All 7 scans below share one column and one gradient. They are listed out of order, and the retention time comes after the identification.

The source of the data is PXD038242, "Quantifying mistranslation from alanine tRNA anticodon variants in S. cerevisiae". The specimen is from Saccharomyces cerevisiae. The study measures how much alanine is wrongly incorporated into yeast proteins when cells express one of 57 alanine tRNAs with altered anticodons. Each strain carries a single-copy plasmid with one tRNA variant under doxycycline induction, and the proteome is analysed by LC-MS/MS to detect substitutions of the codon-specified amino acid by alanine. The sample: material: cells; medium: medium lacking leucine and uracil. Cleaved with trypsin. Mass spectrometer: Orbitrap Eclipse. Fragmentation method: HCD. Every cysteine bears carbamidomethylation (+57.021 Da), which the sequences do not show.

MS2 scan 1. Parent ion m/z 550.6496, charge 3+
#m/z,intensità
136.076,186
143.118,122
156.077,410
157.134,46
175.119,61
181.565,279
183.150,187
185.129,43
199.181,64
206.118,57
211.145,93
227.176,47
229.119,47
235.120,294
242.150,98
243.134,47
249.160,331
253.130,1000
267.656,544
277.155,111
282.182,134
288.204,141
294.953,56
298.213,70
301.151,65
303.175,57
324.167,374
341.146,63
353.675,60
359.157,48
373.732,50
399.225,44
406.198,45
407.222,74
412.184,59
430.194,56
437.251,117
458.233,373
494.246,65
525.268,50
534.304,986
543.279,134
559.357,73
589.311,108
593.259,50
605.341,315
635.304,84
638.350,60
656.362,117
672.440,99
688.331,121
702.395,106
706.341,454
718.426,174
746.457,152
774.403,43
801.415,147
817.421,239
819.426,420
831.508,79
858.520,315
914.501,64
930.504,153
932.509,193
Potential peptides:
  YIETQALLLAPIAPH, probability 0.99
What each peak is: {"253.130": "y(2)", "534.304": "y(5)", "267.656": "y(5)(2+)", "706.341": "b(6)", "819.426": "b(7)", "156.077": "y(1)", "324.167": "y(3)", "249.160": "a(2)", "605.341": "y(6)", "235.120": "y(2)-18", "932.509": "b(8)", "183.150": "internal PI-28", "136.076": "immonium Y", "718.426": "y(7)", "801.415": "b(7)-18", "282.182": "internal LAP", "688.331": "b(6)-18", "437.251": "y(4)", "277.155": "b(2)", "211.145": "internal PI", "635.304": "b(5)", "831.508": "y(8)", "298.213": "internal ALL", "301.151": "internal TQA", "199.181": "internal LL-28", "914.501": "b(8)-18", "341.146": "internal ETQ-18", "303.175": "y(6)(2+)", "430.194": "internal ETQA", "359.157": "internal ETQ", "227.176": "internal LL", "243.134": "internal IE", "157.134": "internal AL-28", "406.198": "b(3)", "185.129": "internal AL"}
tR = 81.1 min

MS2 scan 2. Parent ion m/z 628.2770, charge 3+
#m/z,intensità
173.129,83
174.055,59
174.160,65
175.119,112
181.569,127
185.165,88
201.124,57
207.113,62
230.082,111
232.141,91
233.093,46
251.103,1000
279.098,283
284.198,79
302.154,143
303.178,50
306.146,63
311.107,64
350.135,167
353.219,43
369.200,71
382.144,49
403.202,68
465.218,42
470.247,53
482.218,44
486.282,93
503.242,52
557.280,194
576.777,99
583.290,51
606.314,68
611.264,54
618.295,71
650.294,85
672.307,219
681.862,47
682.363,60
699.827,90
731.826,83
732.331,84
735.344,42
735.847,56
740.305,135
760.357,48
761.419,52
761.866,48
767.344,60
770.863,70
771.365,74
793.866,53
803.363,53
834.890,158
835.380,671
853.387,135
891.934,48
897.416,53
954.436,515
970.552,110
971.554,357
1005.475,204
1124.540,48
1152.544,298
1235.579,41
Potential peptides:
  DYAAYM[Oxidation]FK[Acetyl]YDSTHGR, probability 0.99
What each peak is: {"251.103": "a(2)", "1152.544": "y(9)", "279.098": "b(2)", "672.307": "y(6)", "1005.475": "y(8)", "557.280": "y(5)", "350.135": "b(3)", "175.119": "y(1)", "576.777": "y(9)(2+)", "232.141": "y(2)", "699.827": "y(11)-64(2+)", "650.294": "y(10)(2+)", "732.331": "y(11)(2+) iso1", "731.826": "y(11)(2+)", "618.295": "y(10)-64(2+)", "369.200": "y(3)", "311.107": "internal YM[Oxidation]", "306.146": "internal YAA", "767.344": "y(12)(2+)", "735.847": "y(12)-64(2+) iso1", "470.247": "y(4)", "793.866": "y(13)-18(2+)", "503.242": "y(8)(2+)", "382.144": "internal AYM[Oxidation]", "735.344": "y(12)-64(2+)", "465.218": "internal M[Oxidation]FK[Acetyl]", "1235.579": "y(10)-64"}
tR = 46.1 min

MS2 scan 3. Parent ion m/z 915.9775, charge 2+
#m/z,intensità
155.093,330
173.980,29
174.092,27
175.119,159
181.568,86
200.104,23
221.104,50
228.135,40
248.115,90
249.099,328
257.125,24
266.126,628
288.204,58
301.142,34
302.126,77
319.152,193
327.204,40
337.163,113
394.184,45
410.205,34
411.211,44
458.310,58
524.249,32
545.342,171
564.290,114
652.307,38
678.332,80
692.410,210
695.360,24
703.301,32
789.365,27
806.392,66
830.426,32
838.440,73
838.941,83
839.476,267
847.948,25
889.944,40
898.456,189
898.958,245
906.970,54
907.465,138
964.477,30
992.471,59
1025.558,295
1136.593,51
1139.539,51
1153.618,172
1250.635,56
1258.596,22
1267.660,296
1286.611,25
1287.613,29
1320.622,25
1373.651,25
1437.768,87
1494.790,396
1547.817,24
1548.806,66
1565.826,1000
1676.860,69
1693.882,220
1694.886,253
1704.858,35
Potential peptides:
  HQAGK[Acetyl]NQWFFSK[Acetyl]LR, probability 0.90
What each peak is: {"1565.826": "y(12)", "266.126": "b(2)", "1494.790": "y(11)", "249.099": "b(2)-17", "1267.660": "y(9)", "1025.558": "y(7)", "839.476": "y(6)", "1694.886": "y(13) iso1", "1693.882": "y(13)", "692.410": "y(5)", "319.152": "b(3)-18", "1153.618": "y(8)", "545.342": "y(4)", "175.119": "y(1)", "907.465": "parent-17(2+)", "564.290": "b(5)", "337.163": "b(3)", "248.115": "b(2)-18", "1437.768": "y(10)", "838.941": "y(13)-17(2+)", "678.332": "b(6)", "838.440": "y(13)-18(2+)", "1676.860": "y(13)-17", "806.392": "b(7)", "1548.806": "y(12)-17", "992.471": "b(8)", "288.204": "y(2)", "458.310": "y(3)", "1250.635": "y(9)-17", "906.970": "parent-18(2+)", "1136.593": "y(8)-17", "1139.539": "b(9)", "394.184": "b(4)", "228.135": "internal GK[Acetyl]", "964.477": "a(8)", "1287.613": "b(10) iso1", "789.365": "b(7)-17", "1286.611": "b(10)", "1373.651": "b(11)", "1547.817": "y(12)-18", "257.125": "internal QAG", "200.104": "internal QA"}
tR = 65.6 min

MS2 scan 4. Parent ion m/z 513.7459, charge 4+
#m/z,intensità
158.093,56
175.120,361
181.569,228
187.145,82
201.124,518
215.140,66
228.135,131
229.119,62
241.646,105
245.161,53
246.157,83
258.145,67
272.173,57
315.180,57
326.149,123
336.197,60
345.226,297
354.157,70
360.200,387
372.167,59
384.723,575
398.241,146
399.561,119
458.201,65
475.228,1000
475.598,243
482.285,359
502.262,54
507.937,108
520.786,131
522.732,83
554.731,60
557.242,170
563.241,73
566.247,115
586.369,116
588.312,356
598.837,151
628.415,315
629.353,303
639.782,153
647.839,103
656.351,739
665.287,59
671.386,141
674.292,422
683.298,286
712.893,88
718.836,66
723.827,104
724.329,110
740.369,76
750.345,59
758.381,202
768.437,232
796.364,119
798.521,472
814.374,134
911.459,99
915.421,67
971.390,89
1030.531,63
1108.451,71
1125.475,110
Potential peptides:
  FSHGSYEYHK[Acetyl]SVIDNAR, probability 0.99
What each peak is: {"475.228": "y(4)", "674.292": "b(11)-18(2+)", "360.200": "y(3)", "175.120": "y(1)", "588.312": "y(5)", "683.298": "b(11)(2+)", "639.782": "b(10)(2+)", "724.329": "b(12)-18(2+) iso1", "723.827": "b(12)-18(2+)", "971.390": "b(8)", "246.157": "y(2)", "1108.451": "b(9)", "354.157": "b(3)-18", "458.201": "y(4)-17", "554.731": "b(9)(2+)", "372.167": "b(3)", "158.093": "y(1)-17"}
tR = 31.1 min

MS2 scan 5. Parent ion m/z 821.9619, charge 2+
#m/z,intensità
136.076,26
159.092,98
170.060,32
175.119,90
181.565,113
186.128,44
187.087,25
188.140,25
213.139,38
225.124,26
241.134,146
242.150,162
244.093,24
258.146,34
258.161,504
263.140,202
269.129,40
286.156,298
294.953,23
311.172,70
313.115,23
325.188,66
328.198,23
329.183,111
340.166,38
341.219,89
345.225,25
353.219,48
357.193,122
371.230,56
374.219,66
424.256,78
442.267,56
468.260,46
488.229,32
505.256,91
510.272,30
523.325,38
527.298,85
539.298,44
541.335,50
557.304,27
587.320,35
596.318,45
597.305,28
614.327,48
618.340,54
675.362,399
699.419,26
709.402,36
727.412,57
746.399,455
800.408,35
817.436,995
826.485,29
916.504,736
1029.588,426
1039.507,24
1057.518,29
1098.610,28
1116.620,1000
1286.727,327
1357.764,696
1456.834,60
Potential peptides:
  WVAK[Acetyl]SLVAAGLCK[Acetyl]R, probability 0.90
What each peak is: {"1116.620": "y(10)", "817.436": "y(7)", "916.504": "y(8)", "1357.764": "y(12)", "258.161": "a(2)", "746.399": "y(6)", "1029.588": "y(9)", "675.362": "y(5)", "1286.727": "y(11)", "286.156": "b(2)", "242.150": "internal AK[Acetyl]", "357.193": "b(3)", "329.183": "internal AK[Acetyl]S", "159.092": "immonium W", "505.256": "y(3)", "175.119": "y(1)", "341.219": "internal VAK[Acetyl]", "527.298": "b(4)", "311.172": "internal AK[Acetyl]S-18", "1456.834": "y(13)", "727.412": "b(6)", "442.267": "internal AK[Acetyl]SL", "371.230": "internal K[Acetyl]SL", "618.340": "y(4)", "614.327": "b(5)", "353.219": "internal K[Acetyl]SL-18", "596.318": "b(5)-18", "709.402": "b(6)-18", "800.408": "y(7)-17", "258.146": "internal K[Acetyl]S", "488.229": "y(3)-17", "510.272": "b(4)-17", "826.485": "b(7)", "597.305": "b(5)-17", "1098.610": "y(10)-18", "699.419": "a(6)", "345.225": "y(2)", "328.198": "y(2)-17"}
tR = 71.1 min

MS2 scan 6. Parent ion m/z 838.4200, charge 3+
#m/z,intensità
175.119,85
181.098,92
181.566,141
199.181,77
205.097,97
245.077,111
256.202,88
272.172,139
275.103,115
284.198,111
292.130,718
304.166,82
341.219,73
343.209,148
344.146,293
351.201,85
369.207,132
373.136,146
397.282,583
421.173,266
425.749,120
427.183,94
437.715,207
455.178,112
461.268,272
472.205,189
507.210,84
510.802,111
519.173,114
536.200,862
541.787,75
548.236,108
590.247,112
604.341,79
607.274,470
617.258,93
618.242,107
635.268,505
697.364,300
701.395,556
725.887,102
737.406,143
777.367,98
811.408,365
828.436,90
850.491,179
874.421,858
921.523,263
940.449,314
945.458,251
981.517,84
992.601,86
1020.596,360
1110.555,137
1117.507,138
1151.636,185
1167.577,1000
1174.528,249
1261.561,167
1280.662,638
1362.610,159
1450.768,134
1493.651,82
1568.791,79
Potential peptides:
  NRPQK[Acetyl]AIAVMTSGGDAPGMNSNVR, probability 0.99
What each peak is: {"874.421": "y(8)", "811.408": "b(16)-18(2+)", "1020.596": "b(9)", "461.268": "b(8)(2+)", "921.523": "b(8)", "945.458": "y(9)", "1174.528": "y(12)", "437.715": "y(8)(2+)", "1151.636": "b(10)", "850.491": "b(7)", "1261.561": "y(13)", "1362.610": "y(14)", "737.406": "b(6)", "1117.507": "y(11)", "369.207": "b(6)(2+)", "425.749": "b(7)(2+)", "510.802": "b(9)(2+)", "284.198": "internal IAV", "777.367": "y(7)", "992.601": "a(9)", "175.119": "y(1)", "1493.651": "y(15)", "1568.791": "b(15)"}
tR = 46.7 min

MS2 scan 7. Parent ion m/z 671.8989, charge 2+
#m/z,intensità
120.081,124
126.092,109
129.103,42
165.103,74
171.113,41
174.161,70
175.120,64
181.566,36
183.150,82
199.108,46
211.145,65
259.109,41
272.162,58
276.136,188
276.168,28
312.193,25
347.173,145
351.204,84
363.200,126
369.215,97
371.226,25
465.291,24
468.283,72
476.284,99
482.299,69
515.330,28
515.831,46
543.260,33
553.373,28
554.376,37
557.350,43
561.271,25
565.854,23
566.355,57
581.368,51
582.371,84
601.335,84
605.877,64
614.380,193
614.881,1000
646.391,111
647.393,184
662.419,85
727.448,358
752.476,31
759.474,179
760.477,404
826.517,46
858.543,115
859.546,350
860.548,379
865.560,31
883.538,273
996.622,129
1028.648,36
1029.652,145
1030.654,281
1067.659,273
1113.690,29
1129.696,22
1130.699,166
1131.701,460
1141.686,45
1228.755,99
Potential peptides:
  FQALGVPTK[Acetyl]IAR, probability 0.99
What each peak is: {"727.448": "y(6)", "883.538": "y(8)", "1067.659": "y(10)", "276.136": "b(2)", "347.173": "b(3)", "996.622": "y(9)", "120.081": "immonium F", "126.092": "immonium K(ac)-17", "369.215": "internal PTK[Acetyl]", "351.204": "internal PTK[Acetyl]-18", "468.283": "internal VPTK[Acetyl]", "482.299": "internal PTK[Acetyl]I", "175.120": "y(1)", "826.517": "y(7)", "259.109": "b(2)-17"}
tR = 58.9 min